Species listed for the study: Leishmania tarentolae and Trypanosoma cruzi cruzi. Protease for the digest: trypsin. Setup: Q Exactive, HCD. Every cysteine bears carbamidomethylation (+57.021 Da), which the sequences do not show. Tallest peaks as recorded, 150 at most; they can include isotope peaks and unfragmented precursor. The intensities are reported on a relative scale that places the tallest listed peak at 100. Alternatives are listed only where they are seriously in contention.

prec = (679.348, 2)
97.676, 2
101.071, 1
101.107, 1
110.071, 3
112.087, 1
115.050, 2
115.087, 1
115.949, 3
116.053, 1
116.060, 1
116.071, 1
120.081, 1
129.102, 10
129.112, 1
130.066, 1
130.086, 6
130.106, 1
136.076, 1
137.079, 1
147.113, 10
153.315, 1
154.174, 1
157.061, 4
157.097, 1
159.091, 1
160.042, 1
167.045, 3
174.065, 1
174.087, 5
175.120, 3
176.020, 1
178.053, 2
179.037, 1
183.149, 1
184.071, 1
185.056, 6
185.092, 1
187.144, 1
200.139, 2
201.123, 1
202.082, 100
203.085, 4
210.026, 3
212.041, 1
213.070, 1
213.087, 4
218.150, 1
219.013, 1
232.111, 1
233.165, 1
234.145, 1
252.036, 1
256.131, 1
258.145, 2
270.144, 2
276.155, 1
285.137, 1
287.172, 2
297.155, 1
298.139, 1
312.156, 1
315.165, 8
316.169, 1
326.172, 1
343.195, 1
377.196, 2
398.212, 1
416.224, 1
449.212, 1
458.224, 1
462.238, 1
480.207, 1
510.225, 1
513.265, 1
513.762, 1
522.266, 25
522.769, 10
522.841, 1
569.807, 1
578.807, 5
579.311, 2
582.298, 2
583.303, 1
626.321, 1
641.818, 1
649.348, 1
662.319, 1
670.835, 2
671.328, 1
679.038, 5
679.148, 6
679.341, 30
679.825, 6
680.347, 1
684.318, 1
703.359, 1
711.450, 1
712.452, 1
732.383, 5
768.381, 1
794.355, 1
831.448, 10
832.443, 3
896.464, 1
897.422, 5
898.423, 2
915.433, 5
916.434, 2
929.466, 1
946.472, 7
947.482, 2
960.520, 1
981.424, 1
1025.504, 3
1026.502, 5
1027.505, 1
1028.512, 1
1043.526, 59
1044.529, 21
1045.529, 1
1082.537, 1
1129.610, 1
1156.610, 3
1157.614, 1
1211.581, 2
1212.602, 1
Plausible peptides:
1. SNLPDVNRWEK (confidence 99%)
Calculated monoisotopic mass: 1356.6786 Da; Explained intensity: 70%; Bonds covered: 8 of 10; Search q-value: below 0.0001; Protein match: Ribosomal protein L22p/L17e (LtaPh_2208300, A0A640KFR6); Taxon: Leishmania tarentolae; Measured neutral mass: 1356.681 Da; Residues the ladder does not order: S1-N2, N7-R8
Assignments:
147.113 → y1 +K
276.155 → y2 +E
462.238 → y3 +W
732.383 → y5 +NR
831.448 → y6 +V
416.224 → y6^2
946.472 → y7 +D
1043.526 → y8 +P
522.266 → y8^2
1156.610 → y9 +L
578.807 → y9^2
202.082 → b2 +SN
315.165 → b3 +L
896.464 → b8
1082.537 → b9 +W
1211.581 → b10 +E
129.102 → y1-H2O
130.086 → y1-NH3
258.145 → y2-H2O
1026.502 → y8-NH3
513.265 → y8-H2O^2
569.807 → y9-H2O^2
184.071 → b2-H2O
185.056 → b2-NH3
297.155 → b3-H2O
298.139 → b3-NH3
174.087 → a2
287.172 → a3
670.835 → prec-NH3^2
185.092 → PD-CO internal
213.087 → PD internal
312.156 → PDV internal
326.172 → LPD internal
582.298 → PDVNR internal
768.381 → PDVNRW internal
101.107 → immonium K
112.087 → immonium R-NH3
159.091 → immonium W
203.085 → b2 iso1
316.169 → b3 iso1
522.769 → y8^2 iso1
579.311 → y9^2 iso1
583.303 → PDVNR internal iso1
947.482 → y7 iso1
1027.505 → y8-NH3 iso1
1028.512 → y8-NH3 iso2
1044.529 → y8 iso1
1045.529 → y8 iso2
1157.614 → y9 iso1